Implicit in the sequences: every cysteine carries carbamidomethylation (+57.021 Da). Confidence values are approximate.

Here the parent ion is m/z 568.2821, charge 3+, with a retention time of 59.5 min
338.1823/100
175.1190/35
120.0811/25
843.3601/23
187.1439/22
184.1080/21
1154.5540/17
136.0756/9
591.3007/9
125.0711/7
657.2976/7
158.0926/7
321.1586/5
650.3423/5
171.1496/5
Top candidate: NPPARNPLGEGFDYR
Posterior probability: 90%
PTMs: none; Elemental formula: C75H111N23O23; Mass error: +1.3 ppm; Precursor neutral mass: 1701.824 Da
Assigned peaks: 175.1190 [y1], 338.1823 [y2], 657.2976 [y5], 843.3601 [y7], 650.3423 [b6], 158.0926 [y1-17], 321.1586 [y2-17], 184.1080 [a2], 120.0811 [imm. F], 136.0756 [imm. Y]

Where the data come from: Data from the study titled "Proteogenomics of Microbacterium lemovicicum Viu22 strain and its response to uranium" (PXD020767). This sample is of Microbacterium sp. LEw-1055 origin. Shotgun proteomics of the bacterium Microbacterium lemovicicum Viu22 exposed to 10 µM uranyl nitrate versus an untreated control, sampled at 30 min, 4 h and 24 h. Proteins were identified against a database derived from the strain's complete genome. Conditions of this sample: strain: Viu22. Proteins were cut into peptides with trypsin. Run on Q Exactive HF.